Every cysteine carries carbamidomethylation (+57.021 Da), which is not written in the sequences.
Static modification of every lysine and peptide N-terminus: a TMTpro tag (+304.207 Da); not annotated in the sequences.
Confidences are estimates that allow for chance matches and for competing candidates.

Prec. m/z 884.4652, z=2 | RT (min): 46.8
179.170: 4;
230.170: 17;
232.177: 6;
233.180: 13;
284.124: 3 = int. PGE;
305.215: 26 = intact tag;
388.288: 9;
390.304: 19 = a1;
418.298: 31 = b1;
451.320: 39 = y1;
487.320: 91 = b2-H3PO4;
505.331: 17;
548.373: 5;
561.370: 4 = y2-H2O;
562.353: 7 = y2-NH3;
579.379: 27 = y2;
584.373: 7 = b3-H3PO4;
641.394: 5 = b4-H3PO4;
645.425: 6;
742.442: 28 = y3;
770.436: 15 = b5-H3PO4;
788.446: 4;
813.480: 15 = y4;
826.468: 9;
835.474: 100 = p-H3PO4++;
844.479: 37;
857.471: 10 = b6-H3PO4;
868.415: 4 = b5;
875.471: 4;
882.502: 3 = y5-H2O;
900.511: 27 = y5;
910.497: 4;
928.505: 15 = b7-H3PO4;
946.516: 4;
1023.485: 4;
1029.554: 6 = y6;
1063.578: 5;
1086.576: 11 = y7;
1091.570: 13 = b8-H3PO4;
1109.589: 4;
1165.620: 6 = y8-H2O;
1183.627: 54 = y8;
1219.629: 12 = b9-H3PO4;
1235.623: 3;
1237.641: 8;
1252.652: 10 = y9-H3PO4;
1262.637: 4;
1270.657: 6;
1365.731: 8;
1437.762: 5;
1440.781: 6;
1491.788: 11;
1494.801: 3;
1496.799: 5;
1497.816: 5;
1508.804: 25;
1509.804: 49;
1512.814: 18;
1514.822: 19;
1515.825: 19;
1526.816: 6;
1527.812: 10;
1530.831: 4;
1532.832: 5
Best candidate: LS(+79.97)PGESAYQK (confidence 99%)
Chemical formula: C63[13C]14H125N14[15N]4O26P
Calculated mass: 1766.9101 Da
Mass error: +3.2 ppm
Share of listed intensity explained: 61%
Cleavages seen: 9 of 9
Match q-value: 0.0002
Source protein: Phostensin (PPP1R18, Q6NYC8)
Protein positions: 223-232
Neutral mass: 1766.916 Da

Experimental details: Organism(s): Homo sapiens. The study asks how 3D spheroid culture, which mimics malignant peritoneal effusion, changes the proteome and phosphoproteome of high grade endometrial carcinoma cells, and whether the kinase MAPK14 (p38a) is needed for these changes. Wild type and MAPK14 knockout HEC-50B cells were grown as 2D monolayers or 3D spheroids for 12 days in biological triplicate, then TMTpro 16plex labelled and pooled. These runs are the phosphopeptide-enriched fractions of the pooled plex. The sample: strain: HEC-50B; material: cells; time: 12 days culture; extract: phosphopeptides (Fe-NTA enrichment); mixed conditions: wild type and MAPK14 knockout, 2D monolayer and 3D spheroid; fraction: 1. The protease here was trypsin. Spectra from Orbitrap Exploris 480, fragmentation method HCD.